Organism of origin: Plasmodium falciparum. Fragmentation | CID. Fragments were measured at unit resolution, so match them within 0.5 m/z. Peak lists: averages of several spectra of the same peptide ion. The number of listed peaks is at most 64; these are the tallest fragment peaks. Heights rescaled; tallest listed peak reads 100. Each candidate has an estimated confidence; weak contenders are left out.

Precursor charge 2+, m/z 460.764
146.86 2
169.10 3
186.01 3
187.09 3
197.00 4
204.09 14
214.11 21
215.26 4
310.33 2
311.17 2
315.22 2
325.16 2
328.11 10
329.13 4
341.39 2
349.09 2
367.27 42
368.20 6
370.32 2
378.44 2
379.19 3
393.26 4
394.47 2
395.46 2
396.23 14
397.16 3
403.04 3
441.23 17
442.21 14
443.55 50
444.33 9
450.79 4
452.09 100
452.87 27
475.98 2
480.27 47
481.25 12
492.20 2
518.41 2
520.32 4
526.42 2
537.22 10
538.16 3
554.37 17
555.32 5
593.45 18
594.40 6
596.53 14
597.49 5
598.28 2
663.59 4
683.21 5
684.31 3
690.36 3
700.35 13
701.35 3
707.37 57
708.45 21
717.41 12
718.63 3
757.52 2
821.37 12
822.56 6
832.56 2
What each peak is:
197.00	b2-NH3
204.09	y2
214.11	b2
311.17	b3-NH3
328.11	b3
367.27	y3
368.20	y3 isotope
441.23	b4
452.09	p-H2O 2+
480.27	y4
481.25	y4 isotope
537.22	b5-NH3
538.16	b5-NH3 isotope
554.37	b5
555.32	b5 isotope
593.45	y5
594.40	y5 isotope
690.36	y6-NH3
700.35	b6-NH3
701.35	b6-NH3 isotope
707.37	y6
708.45	y6 isotope
717.41	b6
821.37	y7
822.56	y7 isotope
Best hit: VNNILYGK (very high, 99%)
PTMs: none
From protein: Inositol-3-phosphate synthase 1 (INO1, Q8I3Y8)
Protein positions: 214-221
Protein's organism: Plasmodium falciparum